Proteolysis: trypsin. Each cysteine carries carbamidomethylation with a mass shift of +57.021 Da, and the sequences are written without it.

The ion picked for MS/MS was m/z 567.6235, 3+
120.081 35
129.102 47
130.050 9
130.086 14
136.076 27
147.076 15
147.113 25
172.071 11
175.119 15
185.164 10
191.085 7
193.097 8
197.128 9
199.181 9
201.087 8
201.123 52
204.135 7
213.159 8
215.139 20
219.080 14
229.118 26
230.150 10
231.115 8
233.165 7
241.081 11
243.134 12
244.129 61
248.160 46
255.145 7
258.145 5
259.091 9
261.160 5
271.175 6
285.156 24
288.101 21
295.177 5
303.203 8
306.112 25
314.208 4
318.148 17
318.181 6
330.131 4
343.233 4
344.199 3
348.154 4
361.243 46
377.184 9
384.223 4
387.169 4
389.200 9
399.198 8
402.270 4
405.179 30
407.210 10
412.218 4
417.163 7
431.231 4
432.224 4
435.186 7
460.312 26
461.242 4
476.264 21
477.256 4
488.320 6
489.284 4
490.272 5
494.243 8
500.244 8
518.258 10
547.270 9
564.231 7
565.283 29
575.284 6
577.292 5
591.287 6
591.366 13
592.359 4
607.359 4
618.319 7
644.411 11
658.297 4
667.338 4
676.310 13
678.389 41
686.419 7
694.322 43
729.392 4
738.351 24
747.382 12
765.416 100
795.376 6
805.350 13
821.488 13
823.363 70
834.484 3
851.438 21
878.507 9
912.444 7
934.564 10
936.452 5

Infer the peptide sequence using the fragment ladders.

The precursor ion (m/z 567.6235, charge 3+) has a neutral mass of 1699.849 Da.

Reading from the C-terminal end, the y series starts at water plus a proton (19.018):
y1 147.113: +128.095 = K
y2 248.160: +101.047 = T
y3 361.243: +113.083 = L/I
y4 460.312: +99.069 = V
y6 678.389: +218.077 = perhaps A + M(+15.99), or M + S (order unknown)
y7 765.416: +87.027 = S
y8 878.507: +113.091 = L/I
Last y -> MH+ (whole peptide): 822.35 = a gap, left open

Series: b; read from: N-terminus; start: a proton (1.007):
b ion 407.210: +406.203 = a gap, left open
b ion 494.243: +87.033 = S
b ion 565.283: +71.040 = A
b ion 694.322: +129.039 = E
b ion 823.363: +129.041 = E
b ion 936.452: +113.089 = L/I

Together the steps give [gap 406.203]SAEELS[gap 218.077]VLTK, with each open stretch written as its mass. Leu and Ile weigh the same, so both are written L.

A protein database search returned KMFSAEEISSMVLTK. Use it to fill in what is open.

KMF weighs 406.204, for the gap of 406.203.
SM weighs 218.073, for the gap of 218.077.
Total: 1699.852 Da calculated, 1699.849 Da from the precursor.

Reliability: 99%
Fragment ions:
- 147.113: y1
- 248.160: y2
- 361.243: y3
- 460.312: y4
- 678.389: y6
- 765.416: y7
- 878.507: y8
- 432.224: y12^3
- 407.210: b3
- 494.243: b4
- 565.283: b5
- 694.322: b6
- 823.363: b7
- 936.452: b8
- 129.102: y1-H2O
- 130.086: y1-NH3
- 230.150: y2-H2O
- 343.233: y3-H2O
- 389.200: b3-H2O
- 547.270: b5-H2O
- 676.310: b6-H2O
- 805.350: b7-H2O
- 288.101: internal SSM-H2O
- 306.112: internal SSM
- 314.208: internal VLT
- 318.148: internal SMV
- 330.131: internal AEE
- 344.199: internal MVL
- 405.179: internal SSMV
- 417.163: internal SAEE
- 431.231: internal SMVL
- 435.186: internal FSAE
- 120.081: Imm-F